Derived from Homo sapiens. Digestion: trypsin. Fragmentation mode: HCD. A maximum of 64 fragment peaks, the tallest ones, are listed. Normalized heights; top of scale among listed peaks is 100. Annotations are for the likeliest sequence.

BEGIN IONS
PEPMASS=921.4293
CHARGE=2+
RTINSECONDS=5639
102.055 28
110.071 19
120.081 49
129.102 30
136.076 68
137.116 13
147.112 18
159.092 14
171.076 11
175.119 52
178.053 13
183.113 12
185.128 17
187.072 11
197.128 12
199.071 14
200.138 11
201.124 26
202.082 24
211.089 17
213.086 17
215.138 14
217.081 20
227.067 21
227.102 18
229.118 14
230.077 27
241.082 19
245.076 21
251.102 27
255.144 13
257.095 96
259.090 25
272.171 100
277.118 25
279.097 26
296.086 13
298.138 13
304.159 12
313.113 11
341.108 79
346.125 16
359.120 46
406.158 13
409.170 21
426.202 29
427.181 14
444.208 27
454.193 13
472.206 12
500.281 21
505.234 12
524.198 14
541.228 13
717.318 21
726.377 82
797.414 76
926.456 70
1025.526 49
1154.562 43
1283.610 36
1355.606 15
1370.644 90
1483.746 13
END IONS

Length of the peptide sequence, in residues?
Number of residues: 16.

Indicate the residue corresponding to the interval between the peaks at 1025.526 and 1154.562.
gap=129.036; residue=glutamate (E); residue mass=129.043

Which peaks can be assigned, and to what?
175.12 y1 +R | 272.17 y2 +P | 500.28 y4 +VE | 726.38 y6 +PE | 797.41 y7 +A | 926.46 y8 +E | 1025.53 y9 +V | 1154.56 y10 +E | 1283.61 y11 +E | 1370.64 y12 +S | 245.08 b2 +EN[Deamidated] | 359.12 b3 +N | 472.21 b4 +I | 255.14 y2-NH3 | 227.07 b2-H2O | 341.11 b3-H2O | 454.19 b4-H2O | 541.23 b5-H2O | 102.06 a1 | 217.08 a2 | 444.21 a4 | 183.11 internal IS-H2O | 201.12 internal IS | 202.08 internal N[Deamidated]N-CO | 227.10 internal PE | 229.12 internal EV | 230.08 internal N[Deamidated]N | 241.08 internal EE-H2O | 259.09 internal EE | 298.14 internal EAP | 346.13 internal SEE | 427.18 internal EAPE

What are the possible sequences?
EN[Deamidated]NISEEVEAPEVEPR
ID confidence: 95%

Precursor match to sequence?
The m/z calculates to 921.4236, so the error is +6.2 ppm.

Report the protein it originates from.
mRNA (2'-O-methyladenosine-N(6)-)-methyltransferase (PCIF1, Q9H4Z3), residues 385 to 400.